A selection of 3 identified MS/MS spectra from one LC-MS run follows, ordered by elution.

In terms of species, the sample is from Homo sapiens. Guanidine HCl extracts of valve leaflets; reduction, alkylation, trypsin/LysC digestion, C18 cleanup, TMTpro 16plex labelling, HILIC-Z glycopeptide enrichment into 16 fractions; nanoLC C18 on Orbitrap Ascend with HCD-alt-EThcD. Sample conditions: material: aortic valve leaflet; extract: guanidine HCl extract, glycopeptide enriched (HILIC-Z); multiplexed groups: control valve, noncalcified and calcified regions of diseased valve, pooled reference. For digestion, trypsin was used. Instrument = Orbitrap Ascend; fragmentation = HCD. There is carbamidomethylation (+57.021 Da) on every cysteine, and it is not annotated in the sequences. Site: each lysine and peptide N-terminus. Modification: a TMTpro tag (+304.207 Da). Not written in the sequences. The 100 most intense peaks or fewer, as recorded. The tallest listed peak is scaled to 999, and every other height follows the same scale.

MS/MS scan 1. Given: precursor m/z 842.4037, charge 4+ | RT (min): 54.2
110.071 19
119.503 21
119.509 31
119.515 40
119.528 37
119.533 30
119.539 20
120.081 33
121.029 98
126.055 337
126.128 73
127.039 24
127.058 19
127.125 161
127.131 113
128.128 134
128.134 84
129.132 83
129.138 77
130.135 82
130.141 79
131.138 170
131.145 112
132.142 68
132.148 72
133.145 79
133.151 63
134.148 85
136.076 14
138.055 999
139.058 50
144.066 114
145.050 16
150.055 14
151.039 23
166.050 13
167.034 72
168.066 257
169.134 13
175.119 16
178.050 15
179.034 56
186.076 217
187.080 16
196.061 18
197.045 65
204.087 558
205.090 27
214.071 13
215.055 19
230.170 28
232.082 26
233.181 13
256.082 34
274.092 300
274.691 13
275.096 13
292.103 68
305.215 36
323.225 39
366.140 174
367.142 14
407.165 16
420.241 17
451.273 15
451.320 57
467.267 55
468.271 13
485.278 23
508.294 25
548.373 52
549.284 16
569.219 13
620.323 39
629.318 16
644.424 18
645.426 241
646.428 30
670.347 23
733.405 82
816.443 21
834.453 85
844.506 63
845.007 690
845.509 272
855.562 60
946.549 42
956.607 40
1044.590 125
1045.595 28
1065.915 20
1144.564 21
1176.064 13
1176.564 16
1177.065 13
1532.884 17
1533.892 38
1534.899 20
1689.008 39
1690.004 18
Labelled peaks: 138.055 [ox HexNAc fragment], 845.007 [Y0++], 204.087 [ox HexNAc], 274.092 [ox NeuAc-H2O], 845.509 [Y0++ isotope], 168.066 [ox HexNAc-2H2O], 645.426 [y3], 186.076 [ox HexNAc-H2O], 366.140 [ox HexHexNAc], 131.138 [reporter], 127.125 [reporter], 128.128 [reporter], 1044.590 [b7], 144.066 [ox HexNAc fragment], 127.131 [reporter], 131.145 [reporter], 134.148 [reporter], 834.453 [b5], 128.134 [reporter], 129.132 [reporter], 130.135 [reporter], 733.405 [b4], 130.141 [reporter], 133.145 [reporter], 129.138 [reporter], 126.128 [reporter], 132.148 [reporter], 132.142 [reporter], 292.103 [ox NeuAc], 133.151 [reporter], 855.562 [y5], 451.320 [y1], 548.373 [y2], 139.058 [ox HexNAc fragment isotope], 946.549 [Y1++], 956.607 [y6], 620.323 [b3], 1689.008 [Y0], 305.215 [cleaved tag], 646.428 [y3 isotope], 1045.595 [b7 isotope], 205.090 [ox HexNAc isotope], 816.443 [b5-H2O], 1690.004 [Y0 isotope], 420.241 [b1], 549.284 [b2], 187.080 [ox HexNAc-H2O isotope], 367.142 [ox HexHexNAc isotope], 275.096 [ox NeuAc-H2O isotope], 274.691 [y2++]
Leading candidate: DEAIT(O-HexNAc3Hex3NeuAc2)PLPPK [90%]

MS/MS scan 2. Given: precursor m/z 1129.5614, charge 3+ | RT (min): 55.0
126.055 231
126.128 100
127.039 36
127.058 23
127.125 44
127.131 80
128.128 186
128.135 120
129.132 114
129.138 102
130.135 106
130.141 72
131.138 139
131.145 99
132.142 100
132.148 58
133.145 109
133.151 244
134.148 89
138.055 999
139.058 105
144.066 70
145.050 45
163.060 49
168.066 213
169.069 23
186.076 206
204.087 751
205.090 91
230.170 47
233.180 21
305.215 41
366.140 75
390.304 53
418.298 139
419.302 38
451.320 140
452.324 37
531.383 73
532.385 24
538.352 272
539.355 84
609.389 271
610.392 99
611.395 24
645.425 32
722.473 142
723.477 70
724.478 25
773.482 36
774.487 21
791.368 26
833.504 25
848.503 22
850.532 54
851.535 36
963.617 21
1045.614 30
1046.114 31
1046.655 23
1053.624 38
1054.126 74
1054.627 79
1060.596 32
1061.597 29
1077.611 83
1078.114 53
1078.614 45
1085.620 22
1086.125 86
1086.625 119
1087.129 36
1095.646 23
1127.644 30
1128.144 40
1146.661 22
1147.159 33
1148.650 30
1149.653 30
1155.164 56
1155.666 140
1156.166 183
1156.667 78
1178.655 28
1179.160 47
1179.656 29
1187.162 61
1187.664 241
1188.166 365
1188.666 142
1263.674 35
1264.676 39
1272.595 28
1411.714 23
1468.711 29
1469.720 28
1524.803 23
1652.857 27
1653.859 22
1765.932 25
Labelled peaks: 138.055 [ox HexNAc fragment], 204.087 [ox HexNAc], 538.352 [y2], 609.389 [y3], 133.151 [reporter], 168.066 [ox HexNAc-2H2O], 186.076 [ox HexNAc-H2O], 128.128 [reporter], 722.473 [y4], 451.320 [y1], 131.138 [reporter], 418.298 [b1], 128.135 [reporter], 129.132 [reporter], 133.145 [reporter], 130.135 [reporter], 139.058 [ox HexNAc fragment isotope], 129.138 [reporter], 126.128 [reporter], 132.142 [reporter], 131.145 [reporter], 610.392 [y3 isotope], 205.090 [ox HexNAc isotope], 134.148 [reporter], 539.355 [y2 isotope], 127.131 [reporter], 366.140 [ox HexHexNAc], 531.383 [b2], 130.141 [reporter], 723.477 [y4 isotope], 144.066 [ox HexNAc fragment], 1187.162 [Y1++], 132.148 [reporter], 850.532 [y5], 390.304 [a1], 127.125 [reporter], 305.215 [cleaved tag], 419.302 [b1 isotope], 452.324 [y1 isotope], 773.482 [b4], 851.535 [y5 isotope], 645.425 [b3], 1060.596 [b7], 1061.597 [b7 isotope], 724.478 [y4 2nd isotope], 833.504 [y5-NH3], 532.385 [b2 isotope], 611.395 [y3 2nd isotope], 169.069 [ox HexNAc-2H2O isotope], 1046.655 [y7-CH4SO], 1085.620 [Y0++], 774.487 [b4 isotope], 963.617 [y6]
Leading candidate: ILN(HexNAc2Hex5)QTADM(ox)LQLASK [90%]

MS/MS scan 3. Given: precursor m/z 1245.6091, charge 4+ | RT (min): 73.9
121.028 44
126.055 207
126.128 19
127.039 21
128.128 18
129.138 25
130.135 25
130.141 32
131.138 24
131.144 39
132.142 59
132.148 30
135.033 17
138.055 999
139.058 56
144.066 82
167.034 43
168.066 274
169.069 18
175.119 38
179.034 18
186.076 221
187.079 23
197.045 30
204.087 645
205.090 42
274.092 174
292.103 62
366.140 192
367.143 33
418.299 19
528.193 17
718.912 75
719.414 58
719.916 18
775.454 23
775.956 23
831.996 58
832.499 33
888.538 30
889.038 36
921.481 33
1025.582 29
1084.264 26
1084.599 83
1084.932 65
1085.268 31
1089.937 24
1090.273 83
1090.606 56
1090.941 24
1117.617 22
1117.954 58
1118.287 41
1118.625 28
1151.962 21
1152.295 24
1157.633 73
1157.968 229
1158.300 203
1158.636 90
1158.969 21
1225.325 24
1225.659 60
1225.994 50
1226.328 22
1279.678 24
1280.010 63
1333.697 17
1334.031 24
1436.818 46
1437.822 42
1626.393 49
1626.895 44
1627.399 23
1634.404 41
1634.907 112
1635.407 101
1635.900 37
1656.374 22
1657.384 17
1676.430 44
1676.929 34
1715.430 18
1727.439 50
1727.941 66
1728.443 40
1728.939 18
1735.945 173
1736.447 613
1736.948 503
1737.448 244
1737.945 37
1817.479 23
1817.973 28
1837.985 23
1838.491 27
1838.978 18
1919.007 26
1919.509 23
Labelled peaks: 138.055 [ox HexNAc fragment], 204.087 [ox HexNAc], 1736.447 [Y1++ isotope], 1736.948 [Y1++ 2nd isotope], 168.066 [ox HexNAc-2H2O], 1737.448 [Y1++ 3rd isotope], 1157.968 [Y1+++ isotope], 186.076 [ox HexNAc-H2O], 1158.300 [Y1+++ 2nd isotope], 366.140 [ox HexHexNAc], 274.092 [ox NeuAc-H2O], 1735.945 [Y1++], 1634.907 [Y0++ isotope], 1635.407 [Y0++ 2nd isotope], 1158.636 [Y1+++ 3rd isotope], 1090.273 [Y0+++ isotope], 144.066 [ox HexNAc fragment], 718.912 [b10++], 1157.633 [Y1+++], 292.103 [ox NeuAc], 1225.659 [Y2+++ isotope], 132.142 [reporter], 831.996 [b12++], 719.414 [b10++ isotope], 1090.606 [Y0+++ 2nd isotope], 139.058 [ox HexNAc fragment isotope], 1225.994 [Y2+++ 2nd isotope], 1436.818 [b10], 1437.822 [b10 isotope], 205.090 [ox HexNAc isotope], 1634.404 [Y0++], 131.144 [reporter], 175.119 [y1], 1635.900 [Y0++ 3rd isotope], 889.038 [b13++ isotope], 367.143 [ox HexHexNAc isotope], 921.481 [y8], 832.499 [b12++ isotope], 130.141 [reporter], 888.538 [b13++], 132.148 [reporter], 129.138 [reporter], 130.135 [reporter], 131.138 [reporter], 1089.937 [Y0+++], 1090.941 [Y0+++ 3rd isotope], 1225.325 [Y2+++], 775.956 [b11++ isotope], 187.079 [ox HexNAc-H2O isotope], 775.454 [b11++], 1226.328 [Y2+++ 3rd isotope], 1117.617 [b18++], 418.299 [b1], 126.128 [reporter], 128.128 [reporter], 719.916 [b10++ 2nd isotope], 169.069 [ox HexNAc-2H2O isotope], 528.193 [ox Hex2HexNAc]
Leading candidate: LSLHRPALEDLLLGSEAN(HexNAc3Hex5NeuAc1)LTCTLTGLR picked at isotope +1 [90%]